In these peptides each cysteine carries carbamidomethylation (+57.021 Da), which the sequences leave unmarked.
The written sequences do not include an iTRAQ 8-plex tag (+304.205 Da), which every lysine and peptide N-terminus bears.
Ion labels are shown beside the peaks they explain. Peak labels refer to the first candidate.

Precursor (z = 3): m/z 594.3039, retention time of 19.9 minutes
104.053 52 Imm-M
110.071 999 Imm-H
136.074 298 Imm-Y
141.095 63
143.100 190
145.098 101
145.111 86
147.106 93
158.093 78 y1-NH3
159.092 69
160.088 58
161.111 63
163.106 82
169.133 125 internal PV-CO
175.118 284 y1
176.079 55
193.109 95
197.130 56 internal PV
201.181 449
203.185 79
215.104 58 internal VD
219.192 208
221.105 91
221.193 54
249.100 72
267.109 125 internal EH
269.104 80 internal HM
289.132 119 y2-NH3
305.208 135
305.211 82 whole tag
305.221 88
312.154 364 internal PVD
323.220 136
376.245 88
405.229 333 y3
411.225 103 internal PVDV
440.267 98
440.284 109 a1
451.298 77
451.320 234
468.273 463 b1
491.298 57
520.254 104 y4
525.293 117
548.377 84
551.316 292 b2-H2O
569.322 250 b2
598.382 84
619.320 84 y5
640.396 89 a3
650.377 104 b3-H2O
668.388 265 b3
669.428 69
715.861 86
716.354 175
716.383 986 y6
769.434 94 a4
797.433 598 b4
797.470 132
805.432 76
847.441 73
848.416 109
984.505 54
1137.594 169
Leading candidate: YTVEHMPVDVMR
Conf.: very high, 99%
Modifications: only the fixed ones | Elemental formula: C71[13C]7H125N20[15N]O22S2 | Theoretical neutral mass: 1779.8955 Da | Mass error: -3.1 ppm | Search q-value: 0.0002 | Neutral mass: 1779.890 Da | Stretches of unproven order: H5-M6, V10-M11

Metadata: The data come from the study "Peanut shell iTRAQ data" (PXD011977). The sample comes from Arachis hypogaea. Conditions of this sample: run type: fraction series; material: shell; extract: high-pH reversed-phase peptide fraction; itraq channels: mixed treatment conditions. Enzyme: trypsin. MS instrument: TripleTOF 5600.